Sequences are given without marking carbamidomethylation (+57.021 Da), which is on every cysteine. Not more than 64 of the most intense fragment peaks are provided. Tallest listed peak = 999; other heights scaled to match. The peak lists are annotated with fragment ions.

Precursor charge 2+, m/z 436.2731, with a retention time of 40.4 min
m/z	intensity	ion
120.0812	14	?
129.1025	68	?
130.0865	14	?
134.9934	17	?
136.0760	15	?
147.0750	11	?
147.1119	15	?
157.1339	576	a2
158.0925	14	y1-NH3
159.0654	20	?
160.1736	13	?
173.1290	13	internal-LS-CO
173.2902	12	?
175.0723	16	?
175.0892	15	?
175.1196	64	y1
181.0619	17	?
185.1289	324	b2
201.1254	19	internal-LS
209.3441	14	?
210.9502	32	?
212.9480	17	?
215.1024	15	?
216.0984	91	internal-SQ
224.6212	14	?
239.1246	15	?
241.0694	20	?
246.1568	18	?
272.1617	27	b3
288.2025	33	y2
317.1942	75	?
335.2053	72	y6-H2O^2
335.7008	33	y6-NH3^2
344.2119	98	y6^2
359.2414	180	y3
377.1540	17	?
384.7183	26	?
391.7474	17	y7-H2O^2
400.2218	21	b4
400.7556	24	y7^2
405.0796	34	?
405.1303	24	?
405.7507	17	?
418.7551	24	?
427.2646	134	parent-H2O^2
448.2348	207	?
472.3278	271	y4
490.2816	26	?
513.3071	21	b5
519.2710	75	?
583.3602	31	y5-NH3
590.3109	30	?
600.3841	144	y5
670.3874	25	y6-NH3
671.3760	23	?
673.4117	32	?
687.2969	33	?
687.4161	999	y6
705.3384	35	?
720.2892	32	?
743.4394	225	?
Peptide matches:
#1 ALSQLALR, 0.99
Modifications: none
Theoretical neutral mass: 870.5287 Da
Mass error: +3.4 ppm
Intensity explained: 71%
Bond coverage: 7 of 7
Organism: Homo sapiens
Order not shown by the fragments: none

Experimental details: Species: Homo sapiens. Peptides were produced with trypsin as the protease. Spectra were acquired by HCD fragmentation.